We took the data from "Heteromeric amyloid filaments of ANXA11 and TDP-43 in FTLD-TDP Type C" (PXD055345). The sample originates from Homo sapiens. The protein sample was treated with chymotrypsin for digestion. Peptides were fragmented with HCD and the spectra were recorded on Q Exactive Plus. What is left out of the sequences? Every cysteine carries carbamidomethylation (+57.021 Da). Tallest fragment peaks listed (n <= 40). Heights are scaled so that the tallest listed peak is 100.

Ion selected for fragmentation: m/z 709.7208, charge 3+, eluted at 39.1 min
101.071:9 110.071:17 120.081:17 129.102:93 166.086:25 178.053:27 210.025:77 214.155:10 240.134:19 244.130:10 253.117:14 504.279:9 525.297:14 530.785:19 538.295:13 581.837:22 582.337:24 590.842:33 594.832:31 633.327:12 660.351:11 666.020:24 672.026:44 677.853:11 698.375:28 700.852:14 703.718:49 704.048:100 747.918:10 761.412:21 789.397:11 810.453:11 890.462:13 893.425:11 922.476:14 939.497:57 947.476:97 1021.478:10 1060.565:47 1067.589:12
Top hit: QLVRGGQAEKLGEKERSEL
Confidence: highly likely
PTMs: none
Chemical formula: C89H155N29O31
Mass error: -1.8 ppm
Share of listed intensity explained: 57%
Backbone bonds with an ion: 8 of 18
Source protein: Phenylalanine--tRNA ligase alpha subunit (FARSA, Q9Y285)
Neutral mass: 2126.141 Da
Peaks accounted for:
a1+: 101.07
a2+: 214.16
y4-NH3++: 244.13
y4+: 504.28
b10-H2O++: 525.30
y9++: 530.79
b11-H2O++: 581.84
b11-NH3++: 582.34
b11++: 590.84
y10++: 594.83
y5+: 633.33
prec-H2O+++: 703.72
prec-NH3+++: 704.05
b14++: 747.92
y6+: 761.41
b8+: 810.45
y7+: 890.46
b9-NH3+: 922.48
b9+: 939.50
y8+: 947.48
y9+: 1060.57
b10+: 1067.59